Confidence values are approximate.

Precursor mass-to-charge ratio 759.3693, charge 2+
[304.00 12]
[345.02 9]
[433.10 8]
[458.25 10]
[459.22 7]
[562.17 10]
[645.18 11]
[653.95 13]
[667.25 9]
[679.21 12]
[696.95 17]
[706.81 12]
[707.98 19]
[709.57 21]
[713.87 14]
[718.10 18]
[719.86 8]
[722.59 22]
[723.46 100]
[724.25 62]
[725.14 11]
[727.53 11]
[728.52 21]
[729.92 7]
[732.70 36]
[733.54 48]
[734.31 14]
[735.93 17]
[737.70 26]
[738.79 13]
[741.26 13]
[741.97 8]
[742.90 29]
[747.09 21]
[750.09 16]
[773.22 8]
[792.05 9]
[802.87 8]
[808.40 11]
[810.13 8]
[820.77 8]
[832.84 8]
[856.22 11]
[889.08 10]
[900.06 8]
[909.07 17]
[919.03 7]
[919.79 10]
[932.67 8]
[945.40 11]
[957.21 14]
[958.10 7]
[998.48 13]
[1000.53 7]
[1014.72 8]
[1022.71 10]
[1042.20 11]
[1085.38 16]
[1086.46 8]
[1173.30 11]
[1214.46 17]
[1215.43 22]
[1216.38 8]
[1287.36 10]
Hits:
1. [Carbamidomethyl]-VM[Oxidation]EETFSYLLGR (40%)
2. something unlisted (60%)
Neutral mass: 1516.724 Da
Fragment assignments: 345.02 y3, 458.25 y4, 1085.38 y9, 1214.46 y10, 304.00 b2, 433.10 b3, 562.17 b4, 810.13 b6, 1173.30 b9, 645.18 b5-H2O, 792.05 b6-H2O, 1042.20 b8-H2O, 750.09 prec-H2O^2, 1086.46 y9 iso1

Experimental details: Sample conditions: material: liver. The protein sample was treated with trypsin for digestion. Note that fragmentation was by CID. Fragment tolerance: 0.5 m/z.